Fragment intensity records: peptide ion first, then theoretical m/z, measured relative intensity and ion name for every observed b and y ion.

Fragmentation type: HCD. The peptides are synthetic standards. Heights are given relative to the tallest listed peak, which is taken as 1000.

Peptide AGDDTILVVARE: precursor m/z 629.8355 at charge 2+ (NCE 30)
129.066(50) b2+
148.060(140) y1+
244.093(190) b3+
304.162(40) y2+
359.120(150) b4+
375.199(240) y3+
460.167(190) b5+
474.267(550) y4+
573.251(70) b6+
573.336(540) y5+
686.420(1000) y6+
785.404(30) b8+
799.504(350) y7+
900.551(170) y8+
1015.578(70) y9+
1130.605(40) y10+

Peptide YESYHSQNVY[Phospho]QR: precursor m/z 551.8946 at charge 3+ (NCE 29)
175.119(40) y1+
293.113(210) b2+
303.178(50) y2+
323.141(20) y4++
546.207(300) y3+
556.238(410) y8++
637.769(70) y9++
645.276(100) y4+
681.285(1000) y10++
745.807(340) y11++
759.319(140) y5+
887.377(20) y6+
974.409(290) y7+
1009.401(40) b8+
1111.468(30) y8+

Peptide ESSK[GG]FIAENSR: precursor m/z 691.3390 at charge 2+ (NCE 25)
175.119(50) y1+
262.151(60) y2+
376.194(180) y3+
505.237(290) y4+
539.786(170) y8++
546.252(110) b4+
576.274(1000) y5+
583.302(400) y9++
626.818(150) y10++
689.358(660) y6+
693.320(130) b5+
806.404(180) b6+
836.426(820) y7+
877.441(60) b7+
1006.484(60) b8+
1078.564(40) y8+
1165.596(70) y9+

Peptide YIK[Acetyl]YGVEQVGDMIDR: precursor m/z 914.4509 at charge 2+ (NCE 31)
175.119(270) y1+
277.155(80) b2+
290.146(60) y2+
447.260(740) b3+
534.270(370) y4+
610.324(50) b4+
706.319(460) y6+
776.377(70) y13++
805.387(320) y7+
933.446(350) y8+
1062.488(560) y9+
1161.557(180) y10+
1218.578(1000) y11+
1381.642(990) y12+
1551.747(130) y13+

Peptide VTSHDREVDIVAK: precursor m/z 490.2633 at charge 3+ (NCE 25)
147.113(80) y1+
201.123(170) b2+
218.150(80) y2+
317.218(20) y3+
413.196(20) b7++
430.302(70) y4+
462.730(30) b8++
465.274(30) y8++
520.244(140) b9++
522.788(60) y9++
540.241(10) b5+
545.329(20) y5+
576.786(170) b10++
591.317(130) y10++
626.320(100) b11++
634.833(1000) y11++
661.839(40) b12++
685.357(790) y12++
1152.564(20) b10+

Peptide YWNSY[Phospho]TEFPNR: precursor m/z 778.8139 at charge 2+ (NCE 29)
175.119(80) y1+
289.162(20) y2+
350.150(420) b2+
386.215(610) y3+
464.193(90) b3+
533.283(270) y4+
662.326(60) y5+
697.282(70) y10++
763.373(270) y6+
1006.403(240) y7+
1093.435(520) y8+
1207.478(1000) y9+
1393.557(20) y10+